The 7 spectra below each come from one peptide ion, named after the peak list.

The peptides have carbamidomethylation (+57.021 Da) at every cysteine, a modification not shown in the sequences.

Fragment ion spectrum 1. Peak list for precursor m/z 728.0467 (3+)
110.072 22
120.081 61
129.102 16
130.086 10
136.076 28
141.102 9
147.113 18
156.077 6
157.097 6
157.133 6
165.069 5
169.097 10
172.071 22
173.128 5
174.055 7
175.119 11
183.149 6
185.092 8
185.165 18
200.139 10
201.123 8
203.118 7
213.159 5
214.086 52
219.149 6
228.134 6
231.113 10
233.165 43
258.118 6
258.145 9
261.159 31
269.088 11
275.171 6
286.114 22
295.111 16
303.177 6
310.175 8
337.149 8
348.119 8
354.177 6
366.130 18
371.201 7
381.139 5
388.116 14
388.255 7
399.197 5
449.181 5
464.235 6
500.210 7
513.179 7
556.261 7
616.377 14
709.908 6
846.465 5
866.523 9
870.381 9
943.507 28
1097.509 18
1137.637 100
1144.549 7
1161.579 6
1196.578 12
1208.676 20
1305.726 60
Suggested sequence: GNNLYSDLPAPSSHLSLIGAR (almost certain)
Monoisotopic mass: 2181.1178 Da
Error: +0.2 ppm
Explained intensity: 40%
Stretches of unproven order: G1-N2, Y5-D7, P11-S13, H14-L15, S16-I18, G19-A20
Marked peaks: y1 (175.119) | y3 (303.177) | y6 (616.377) | y8 (866.523) | y11 (1137.637) | y12 (1208.676) | y13 (1305.726) | y14^2 (709.908) | b2 (172.071) | b3 (286.114) | b4 (399.197) | b3-NH3 (269.088) | a3 (258.118) | a4 (371.201) | internal YSD-H2O (348.119) | internal YSD (366.130) | imm. H (110.072) | imm. Y (136.076)

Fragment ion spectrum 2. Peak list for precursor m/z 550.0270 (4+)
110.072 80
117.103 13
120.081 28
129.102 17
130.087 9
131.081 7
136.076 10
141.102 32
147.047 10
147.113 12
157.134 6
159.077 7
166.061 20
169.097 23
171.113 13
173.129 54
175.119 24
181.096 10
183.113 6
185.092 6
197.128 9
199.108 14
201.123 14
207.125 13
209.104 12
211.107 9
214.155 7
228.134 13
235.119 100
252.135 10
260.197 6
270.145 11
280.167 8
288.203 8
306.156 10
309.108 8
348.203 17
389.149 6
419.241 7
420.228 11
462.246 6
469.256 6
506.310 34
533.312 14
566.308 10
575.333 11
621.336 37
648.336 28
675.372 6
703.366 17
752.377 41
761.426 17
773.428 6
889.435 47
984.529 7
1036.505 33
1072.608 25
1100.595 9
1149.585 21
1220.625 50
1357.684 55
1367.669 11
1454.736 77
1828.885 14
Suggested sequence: APTVGTTDPHALFHMDAFLR (almost certain)
Monoisotopic mass: 2196.0786 Da
Error: +0.1 ppm
Explained intensity: 73%
Stretches of unproven order: A1-P2, G5-D8, A17-F18
Marked peaks: y1 (175.119) | y2 (288.203) | y4 (506.310) | y5 (621.336) | y6 (752.377) | y7 (889.435) | y8 (1036.505) | y9 (1149.585) | y10 (1220.625) | y11 (1357.684) | y12 (1454.736) | y16 (1828.885) | b2 (169.097) | b3 (270.145) | b3-H2O (252.135) | a2 (141.102) | internal GT-CO (131.081) | internal GT (159.077) | internal PT-CO (171.113) | internal TV-CO (173.129) | internal PT-H2O (181.096) | internal TV-H2O (183.113) | internal PT (199.108) | internal TV (201.123) | internal PH-CO (207.125) | internal HA (209.104) | internal PH (235.119) | internal PHA (306.156) | internal PHAL (419.241) | internal HALF (469.256) | internal PHALF (566.308) | internal PHALFH (703.366) | imm. H (110.072) | imm. F (120.081)

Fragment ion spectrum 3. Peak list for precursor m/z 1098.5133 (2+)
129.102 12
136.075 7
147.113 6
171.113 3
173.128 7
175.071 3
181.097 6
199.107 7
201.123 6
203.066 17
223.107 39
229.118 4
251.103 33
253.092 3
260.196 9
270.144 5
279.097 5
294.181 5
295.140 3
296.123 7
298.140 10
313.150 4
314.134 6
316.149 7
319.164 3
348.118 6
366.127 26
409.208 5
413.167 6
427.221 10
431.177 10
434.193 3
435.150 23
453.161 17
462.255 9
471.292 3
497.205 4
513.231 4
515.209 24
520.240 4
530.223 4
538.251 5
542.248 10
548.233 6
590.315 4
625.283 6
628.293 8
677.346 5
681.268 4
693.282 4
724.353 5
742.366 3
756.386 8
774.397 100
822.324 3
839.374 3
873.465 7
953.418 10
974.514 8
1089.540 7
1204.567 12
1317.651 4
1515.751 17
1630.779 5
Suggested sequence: SYDSIDPTIDDTVPSQSDIK (almost certain)
Monoisotopic mass: 2195.0118 Da
Error: +0.1 ppm
Explained intensity: 86%
Stretches of unproven order: S1-Y2, P7-T8, S17-D18
Marked peaks: y1 (147.113) | y2 (260.196) | y4 (462.255) | y5 (590.315) | y6 (677.346) | y7 (774.397) | y8 (873.465) | y9 (974.514) | y10 (1089.540) | y11 (1204.567) | y12 (1317.651) | y14 (1515.751) | y15 (1630.779) | b2 (251.103) | b3 (366.127) | b4 (453.161) | b6 (681.268) | y1-H2O (129.102) | y7-H2O (756.386) | b3-H2O (348.118) | b4-H2O (435.150) | b5-H2O (548.233) | a2 (223.107) | internal PT-CO (171.113) | internal SI-CO (173.128) | internal DS-CO (175.071) | internal PT-H2O (181.097) | internal PT (199.107) | internal SI (201.123) | internal DS (203.066) | internal ID (229.118) | internal YD (279.097) | internal PSQ-H2O (295.140) | internal DPT-H2O (296.123) | internal DSI-H2O (298.140) | internal PSQ (313.150) | internal DPT (314.134) | internal DSI (316.149) | internal IDPT (427.221) | internal DSID (431.177) | internal PSQSD (515.209) | internal PTIDD (542.248) | internal PSQSDI (628.293) | imm. Y (136.075)

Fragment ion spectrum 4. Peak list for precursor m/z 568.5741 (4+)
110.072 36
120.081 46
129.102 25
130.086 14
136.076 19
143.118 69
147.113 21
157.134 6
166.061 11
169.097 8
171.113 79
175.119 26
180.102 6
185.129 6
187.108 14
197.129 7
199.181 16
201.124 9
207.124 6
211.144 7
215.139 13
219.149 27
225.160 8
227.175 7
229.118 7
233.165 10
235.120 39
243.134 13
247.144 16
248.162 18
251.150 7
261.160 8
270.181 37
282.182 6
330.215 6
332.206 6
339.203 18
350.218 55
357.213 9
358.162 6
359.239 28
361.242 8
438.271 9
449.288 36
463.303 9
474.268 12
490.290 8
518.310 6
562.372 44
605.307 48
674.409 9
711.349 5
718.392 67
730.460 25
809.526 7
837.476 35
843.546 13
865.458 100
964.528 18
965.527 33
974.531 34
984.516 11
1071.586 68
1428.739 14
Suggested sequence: VLHVLPALLEDPHYALELTK (almost certain)
Monoisotopic mass: 2270.2675 Da
Error: -0.1 ppm
Explained intensity: 37%
Stretches of unproven order: V1-H3, L9-D11, A15-L16
Marked peaks: y1 (147.113) | y2 (248.162) | y3 (361.242) | y4 (490.290) | y6 (674.409) | y7 (837.476) | y8 (974.531) | y9 (1071.586) | y12 (1428.739) | b3 (350.218) | b4 (449.288) | b5 (562.372) | b6^2 (330.215) | b7 (730.460) | b8 (843.546) | y1-H2O (129.102) | y1-NH3 (130.086) | b3-H2O (332.206) | internal LPA (282.182) | internal LED (358.162) | internal LHVL (463.303) | internal PHYALE (711.349) | imm. H (110.072) | imm. Y (136.076)

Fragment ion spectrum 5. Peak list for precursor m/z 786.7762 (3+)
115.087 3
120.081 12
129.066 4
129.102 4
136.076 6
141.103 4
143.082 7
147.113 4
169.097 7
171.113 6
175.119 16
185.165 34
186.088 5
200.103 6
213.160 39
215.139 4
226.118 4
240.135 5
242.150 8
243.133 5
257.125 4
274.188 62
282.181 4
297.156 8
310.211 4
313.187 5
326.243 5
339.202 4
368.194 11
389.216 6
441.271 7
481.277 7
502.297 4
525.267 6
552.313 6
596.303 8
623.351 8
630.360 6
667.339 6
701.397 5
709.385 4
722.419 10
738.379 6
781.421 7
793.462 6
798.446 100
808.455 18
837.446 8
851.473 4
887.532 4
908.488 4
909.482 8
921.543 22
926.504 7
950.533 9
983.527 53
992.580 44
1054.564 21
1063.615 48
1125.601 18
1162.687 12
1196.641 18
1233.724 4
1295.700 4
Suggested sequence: VLIDPAAQLAAVAAAGQPAQLDVR (almost certain)
Monoisotopic mass: 2357.3067 Da
Error: +0.0 ppm
Explained intensity: 86%
Stretches of unproven order: V1-L2, P5-Q8
Marked peaks: y1 (175.119) | y2 (274.188) | y3 (389.216) | y4 (502.297) | y5 (630.360) | y6 (701.397) | y7 (798.446) | y8 (926.504) | y9 (983.527) | y10 (1054.564) | y11 (1125.601) | y12 (1196.641) | y13 (1295.700) | b2 (213.160) | b3 (326.243) | b4 (441.271) | b8 (808.455) | b9 (921.543) | b10 (992.580) | b11 (1063.615) | b12 (1162.687) | b13 (1233.724) | y7-NH3 (781.421) | y8-H2O (908.488) | y8-NH3 (909.482) | y20-H2O^2 (950.533) | a2 (185.165) | internal AA-CO (115.087) | internal AG (129.066) | internal PA-CO (141.103) | internal AA (143.082) | internal PA (169.097) | internal AV (171.113) | internal GQ (186.088) | internal AQ (200.103) | internal QP (226.118) | internal PAA (240.135) | internal QL (242.150) | internal AGQ (257.125) | internal QPA (297.156) | internal AQL (313.187) | internal PAAQ (368.194) | internal PAAQL (481.277) | internal PAQLD (525.267) | internal PAAQLA (552.313)

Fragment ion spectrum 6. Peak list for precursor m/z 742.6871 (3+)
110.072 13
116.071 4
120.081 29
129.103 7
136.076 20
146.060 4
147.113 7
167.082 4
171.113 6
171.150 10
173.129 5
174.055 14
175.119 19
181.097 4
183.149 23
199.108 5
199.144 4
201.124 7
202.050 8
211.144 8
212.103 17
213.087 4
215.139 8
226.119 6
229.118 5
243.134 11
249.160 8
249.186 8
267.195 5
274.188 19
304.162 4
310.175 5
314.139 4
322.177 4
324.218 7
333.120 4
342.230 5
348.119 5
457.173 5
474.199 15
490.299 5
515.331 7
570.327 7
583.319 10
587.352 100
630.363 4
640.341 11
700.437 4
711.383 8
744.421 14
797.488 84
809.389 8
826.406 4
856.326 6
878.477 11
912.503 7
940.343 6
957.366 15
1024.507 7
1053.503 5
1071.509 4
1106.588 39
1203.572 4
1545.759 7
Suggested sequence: VVTGLDHDFSMPTDAGPPDVR (highly likely)
Monoisotopic mass: 2225.0423 Da
Error: -1.3 ppm
Explained intensity: 20%
Stretches of unproven order: T3-S10, P12-T13, P17-D19
Marked peaks: y1 (175.119) | y2 (274.188) | y5 (583.319) | y6 (640.341) | y7 (711.383) | y8 (826.406) | y10 (1024.507) | b2 (199.144) | b10 (1071.509) | b10-H2O (1053.503) | a2 (171.150) | internal AGP (226.119) | imm. H (110.072) | imm. F (120.081)

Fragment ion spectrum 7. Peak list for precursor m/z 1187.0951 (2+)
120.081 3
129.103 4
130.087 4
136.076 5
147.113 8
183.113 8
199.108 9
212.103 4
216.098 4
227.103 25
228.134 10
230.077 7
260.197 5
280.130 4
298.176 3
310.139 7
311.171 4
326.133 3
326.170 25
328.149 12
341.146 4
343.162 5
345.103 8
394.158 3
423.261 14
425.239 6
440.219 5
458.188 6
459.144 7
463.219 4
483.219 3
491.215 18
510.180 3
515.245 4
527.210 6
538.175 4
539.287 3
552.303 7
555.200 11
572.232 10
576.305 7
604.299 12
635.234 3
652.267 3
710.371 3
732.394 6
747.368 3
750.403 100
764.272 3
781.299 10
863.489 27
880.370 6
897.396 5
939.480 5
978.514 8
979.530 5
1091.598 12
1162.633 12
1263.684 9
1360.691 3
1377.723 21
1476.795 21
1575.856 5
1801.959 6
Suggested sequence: LNDDNPEVVNTALDIPTEYLK (almost certain)
Monoisotopic mass: 2372.1747 Da
Error: +0.4 ppm
Explained intensity: 85%
Stretches of unproven order: L1-N2, P6-E7, P16-T17
Marked peaks: y1 (147.113) | y2 (260.197) | y3 (423.261) | y4 (552.303) | y6 (750.403) | y7 (863.489) | y8 (978.514) | y9 (1091.598) | y10 (1162.633) | y11 (1263.684) | y12 (1377.723) | y13 (1476.795) | y14 (1575.856) | y16 (1801.959) | b2 (228.134) | b3 (343.162) | b4 (458.188) | b5 (572.232) | b8 (897.396) | y1-H2O (129.103) | y1-NH3 (130.087) | y6-H2O (732.394) | y12-NH3 (1360.691) | b3-NH3 (326.133) | b5-NH3 (555.200) | b7-NH3 (781.299) | b8-NH3 (880.370) | internal PT (199.108) | internal NP (212.103) | internal NT (216.098) | internal PE (227.103) | internal ND (230.077) | internal PTE-H2O (310.139) | internal PEV (326.170) | internal PTE (328.149) | internal NPE (341.146) | internal NDD (345.103) | internal TEY (394.158) | internal PEVV (425.239) | internal NDDN (459.144) | internal PTEY (491.215) | internal PTEYL (604.299) | imm. Y (136.076)

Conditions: The study's record names Spodoptera frugiperda and Trichoplusia ni. The enzyme used for digestion was trypsin. Multiply charged fragments may be listed at their singly charged m/z, since the data were charge-deconvoluted.